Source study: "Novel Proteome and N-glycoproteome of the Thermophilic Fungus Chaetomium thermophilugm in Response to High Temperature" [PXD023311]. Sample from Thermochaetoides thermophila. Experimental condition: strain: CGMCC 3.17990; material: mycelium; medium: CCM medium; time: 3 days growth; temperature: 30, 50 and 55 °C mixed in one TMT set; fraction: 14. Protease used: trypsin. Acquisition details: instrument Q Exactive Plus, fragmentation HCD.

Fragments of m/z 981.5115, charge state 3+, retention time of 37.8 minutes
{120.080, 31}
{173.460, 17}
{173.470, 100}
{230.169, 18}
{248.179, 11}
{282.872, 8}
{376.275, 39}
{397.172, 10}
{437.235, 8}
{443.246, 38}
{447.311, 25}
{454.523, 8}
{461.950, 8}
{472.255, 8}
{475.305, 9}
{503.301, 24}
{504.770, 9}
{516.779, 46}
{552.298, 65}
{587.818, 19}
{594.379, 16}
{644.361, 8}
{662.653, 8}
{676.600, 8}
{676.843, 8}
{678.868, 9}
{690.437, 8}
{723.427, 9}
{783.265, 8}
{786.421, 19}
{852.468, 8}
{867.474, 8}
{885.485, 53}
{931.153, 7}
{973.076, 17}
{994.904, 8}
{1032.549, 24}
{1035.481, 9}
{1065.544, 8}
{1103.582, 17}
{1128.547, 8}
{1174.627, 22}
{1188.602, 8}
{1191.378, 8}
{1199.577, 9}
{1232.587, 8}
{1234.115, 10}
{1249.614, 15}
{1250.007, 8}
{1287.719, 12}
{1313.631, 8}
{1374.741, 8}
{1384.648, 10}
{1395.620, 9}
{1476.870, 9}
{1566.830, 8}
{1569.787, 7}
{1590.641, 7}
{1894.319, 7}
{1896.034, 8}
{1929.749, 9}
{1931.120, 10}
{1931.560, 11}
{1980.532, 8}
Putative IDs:
1. (+229.16)-SSVPEGVFAAISALANAM(+15.99)EEEFAK(+229.16) (prob. 99%)
Elemental formula: C125[13C]8H210N28[15N]2O42S
Monoisotopic mass: 2941.5149 Da
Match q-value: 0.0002
Taxon: Chaetomium thermophilum
Precursor neutral mass: 2941.513 Da
Residues the ladder does not order: S1-V3, P4-G6, A13-L14, M18-E19
Annotated peaks:
120.080,F immonium
230.169,tag ion
376.275,y(1)
447.311,y(2)
475.305,a(3)
503.301,b(3)
594.379,y(3)
723.427,y(4)
786.421,b(6)
852.468,y(5)
867.474,b(7)-H2O
885.485,b(7)
1032.549,b(8)
1103.582,b(9)
1128.547,y(7)
1174.627,b(10)
1199.577,y(8)
1249.614,y(9)-CH4SO
1287.719,b(11)
1313.631,y(9)
1374.741,b(12)
1384.648,y(10)